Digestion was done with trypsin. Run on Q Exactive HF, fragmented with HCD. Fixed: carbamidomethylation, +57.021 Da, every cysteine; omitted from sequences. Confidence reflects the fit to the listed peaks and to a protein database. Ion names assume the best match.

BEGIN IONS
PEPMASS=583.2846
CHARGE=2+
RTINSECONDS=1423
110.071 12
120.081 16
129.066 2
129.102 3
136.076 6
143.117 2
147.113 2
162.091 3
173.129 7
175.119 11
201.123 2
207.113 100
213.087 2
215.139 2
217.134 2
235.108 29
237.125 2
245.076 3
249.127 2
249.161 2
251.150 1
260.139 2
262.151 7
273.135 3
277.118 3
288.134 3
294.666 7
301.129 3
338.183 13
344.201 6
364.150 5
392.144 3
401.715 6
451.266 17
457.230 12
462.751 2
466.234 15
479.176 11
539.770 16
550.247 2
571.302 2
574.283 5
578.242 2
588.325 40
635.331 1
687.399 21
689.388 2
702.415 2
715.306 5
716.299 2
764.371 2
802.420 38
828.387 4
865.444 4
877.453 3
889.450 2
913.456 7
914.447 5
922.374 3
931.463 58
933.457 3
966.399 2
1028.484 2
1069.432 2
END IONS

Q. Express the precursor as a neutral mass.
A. 1164.555 Da, where the mass equals 2 times (m/z − 1.00728).

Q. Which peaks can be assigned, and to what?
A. 175.119 [y1], 338.183 [y2], 451.266 [y3], 588.325 [y4], 294.666 [y4^2], 687.399 [y5], 344.201 [y5^2], 802.420 [y6], 401.715 [y6^2], 931.463 [y7], 466.234 [y7^2], 539.770 [y8^2], 235.108 [b2], 364.150 [b3], 479.176 [b4], 578.242 [b5], 715.306 [b6], 828.387 [b7], 571.302 [y4-17], 913.456 [y7-18], 457.230 [y7-18^2], 207.113 [a2], 550.247 [a5], 574.283 [p-18^2], 245.076 [ED internal], 251.150 [HL internal], 277.118 [FE internal], 392.144 [FED internal], 110.071 [imm(H)], 120.081 [imm(F)], 136.076 [imm(Y)]

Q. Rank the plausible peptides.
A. SFEDVHLYR
Chance of being right: 0.99

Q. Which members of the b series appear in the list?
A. b2, b3, b4, b5, b6 and b7.